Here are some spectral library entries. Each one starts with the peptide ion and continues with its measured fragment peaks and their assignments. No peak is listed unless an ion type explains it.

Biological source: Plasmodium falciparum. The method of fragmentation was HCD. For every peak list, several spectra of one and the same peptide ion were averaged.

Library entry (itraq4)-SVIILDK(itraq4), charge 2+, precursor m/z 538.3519
145.109 41.36 <cleaved tag>
185.165 1.87 <internal VI-CO>
199.181 3.35 <internal II-CO>
204.147 8.24 <a1>
213.160 2.24 <internal VI>
227.176 2.89 <internal II>
232.142 27.93 <b1>
291.215 100.00 <y1>
303.215 8.69 <a2>
313.200 3.14 <b2-H2O>
331.210 43.51 <b2>
406.242 24.33 <y2>
416.300 12.56 <a3>
444.295 40.92 <b3>
519.328 39.01 <y3>
529.349 3.76 <p-H2O^2>
557.380 15.36 <b4>
632.412 41.72 <y4>
670.464 3.86 <b5>
745.497 22.07 <y5>
785.491 6.23 <b6>
844.565 11.27 <y6>
Confidence in the match: 0.99

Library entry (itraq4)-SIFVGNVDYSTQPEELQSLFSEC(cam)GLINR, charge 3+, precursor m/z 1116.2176
136.076 84.52 <imm(Y)>
145.108 21.42 <cleaved tag>
172.071 19.86 <internal GN>
175.119 48.22 <y1>
198.087 14.59 <internal QS-H2O>
199.107 37.52 <internal PE-CO>
201.123 19.17 <internal SL>
212.102 18.79 <internal TQ-H2O>
215.139 11.30 <internal EL-CO>
216.097 17.00 <internal QS>
225.123 10.94 <internal EL-H2O>
226.118 15.19 <internal QP>
227.102 82.28 <internal PE>
228.134 20.92 <internal IN>
230.114 10.00 <internal TQ>
232.140 24.99 <b1>
241.081 15.37 <internal EE-H2O>
242.150 12.06 <internal LQ>
243.134 10.96 <internal EL>
251.102 17.07 <internal YS>
259.092 20.74 <internal EE>
271.139 15.54 <internal VGN>
272.135 25.02 <y2-NH3>
279.097 10.90 <internal DY>
289.161 42.60 <y2>
317.230 10.94 <a2>
331.142 15.53 <internal C(cam)GL>
338.133 14.48 <internal PEE-H2O>
345.225 47.31 <b2>
356.145 100.00 <internal PEE>
402.245 43.53 <y3>
464.299 41.41 <a3>
469.229 31.93 <internal PEEL>
515.331 10.34 <y4>
563.367 16.92 <a4>
572.351 36.21 <y5>
591.362 94.04 <b4>
597.288 25.24 <internal PEELQ>
648.384 36.11 <b5>
732.382 50.49 <y6>
734.438 12.70 <a6>
762.427 76.71 <b6>
861.418 23.33 <y7>
861.498 49.54 <b7>
948.458 65.04 <y8>
959.497 11.40 <b8-NH3>
976.523 74.51 <b8>
1095.524 61.47 <y9>
1139.584 16.50 <b9>
1208.608 24.61 <y10>
1295.640 38.75 <y11>
Confidence in the match: 0.99

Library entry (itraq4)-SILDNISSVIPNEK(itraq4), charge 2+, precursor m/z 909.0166
145.108 12.78 <cleaved tag>
184.109 4.24 <internal PN-CO>
204.146 3.06 <a1>
212.104 26.90 <internal PN>
228.135 4.90 <internal NI>
232.142 14.65 <b1>
291.216 28.10 <y1>
317.231 5.14 <a2>
323.136 3.14 <internal PNE-H2O>
341.146 3.06 <internal PNE>
345.227 20.10 <b2>
402.248 4.56 <y2-H2O>
420.259 8.89 <y2>
430.316 5.26 <a3>
458.310 12.62 <b3>
534.301 5.35 <y3>
573.338 30.27 <b4>
613.343 3.09 <y4-H2O>
614.330 3.43 <y4-NH3>
631.355 100.00 <y4>
687.381 28.32 <b5>
744.441 14.86 <y5>
772.474 3.73 <a6>
800.466 15.78 <b6>
869.487 3.45 <b7-H2O>
887.497 4.43 <b7>
900.509 4.67 <p-NH3^2>
930.545 4.59 <y7>
956.519 6.62 <b8-H2O>
1017.573 12.50 <y8>
1055.588 8.07 <b9-H2O>
1186.681 3.45 <b10>
Confidence in the match: 0.99